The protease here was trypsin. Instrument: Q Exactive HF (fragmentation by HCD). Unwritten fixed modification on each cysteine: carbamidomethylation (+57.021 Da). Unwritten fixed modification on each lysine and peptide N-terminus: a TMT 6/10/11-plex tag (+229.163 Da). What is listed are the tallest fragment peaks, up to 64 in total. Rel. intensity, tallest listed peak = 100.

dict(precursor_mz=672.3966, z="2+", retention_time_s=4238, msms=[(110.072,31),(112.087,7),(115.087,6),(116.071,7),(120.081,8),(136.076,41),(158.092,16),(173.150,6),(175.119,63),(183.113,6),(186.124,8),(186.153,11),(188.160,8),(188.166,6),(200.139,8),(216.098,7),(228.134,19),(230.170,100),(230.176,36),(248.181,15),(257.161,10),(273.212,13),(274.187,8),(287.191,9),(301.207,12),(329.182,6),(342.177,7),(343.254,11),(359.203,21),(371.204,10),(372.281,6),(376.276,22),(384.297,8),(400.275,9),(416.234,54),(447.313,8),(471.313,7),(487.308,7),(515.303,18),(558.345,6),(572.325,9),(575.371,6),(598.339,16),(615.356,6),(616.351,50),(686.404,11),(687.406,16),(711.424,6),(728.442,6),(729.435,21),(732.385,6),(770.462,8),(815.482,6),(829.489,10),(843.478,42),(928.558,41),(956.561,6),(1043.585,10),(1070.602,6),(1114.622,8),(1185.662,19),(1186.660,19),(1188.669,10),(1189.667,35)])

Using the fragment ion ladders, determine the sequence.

Taking the precursor at m/z 672.3966 with its charge of 2+, we get a neutral mass of 1342.779 Da.

y ladder from the C-terminus, baseline water + proton = 19.018:
y1 175.119: +156.101 = R
y2 274.187: +99.068 = V
y 615.356: +341.169 = an open gap
y 728.442: +113.086 = L/I
y 829.489: +101.047 = T
y 928.558: +99.069 = V
y 1043.585: +115.027 = D
Beyond the last y ion, up to the whole peptide (MH+): 300.20 = A with the terminal +229.16

b series (read from the N-terminus; start 1.007, a proton):
b1 301.207: +300.200 = A with the terminal +229.16
b2 416.234: +115.027 = D
b3 515.303: +99.069 = V
b4 616.351: +101.048 = T
b5 729.435: +113.084 = L/I
b6 843.478: +114.043 = N
b7 956.561: +113.083 = L/I
b8 1070.602: +114.041 = N
Final b -> MH+ less water: 255.17 = perhaps R + V (order unknown)

Answer: the peptide is ADVTINLNVR, with calculated mass 1342.777 Da. Telling L from I takes more than these masses.

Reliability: firm
Assigned peaks:
m/z 230.170: cleaved tag
m/z 175.119: y1+
m/z 416.234: b2+
m/z 616.351: b4+
m/z 843.478: b6+
m/z 928.558: y8+
m/z 729.435: b5+
m/z 228.134: int(IN)
m/z 515.303: b3+
m/z 598.339: b4-H2O+
m/z 158.092: y1-NH3+
m/z 273.212: a1+
m/z 301.207: b1+
m/z 1043.585: y9+
m/z 371.204: y3-NH3+
m/z 829.489: y7+
m/z 257.161: y2-NH3+
m/z 200.139: int(IN-CO)
m/z 274.187: y2+
m/z 342.177: int(NLN)
m/z 487.308: a3+
m/z 112.087: immonium R-NH3
m/z 615.356: y5+
m/z 1070.602: b8+
m/z 329.182: int(TIN)
m/z 728.442: y6+
m/z 711.424: b5-H2O+
m/z 956.561: b7+
m/z 815.482: a6+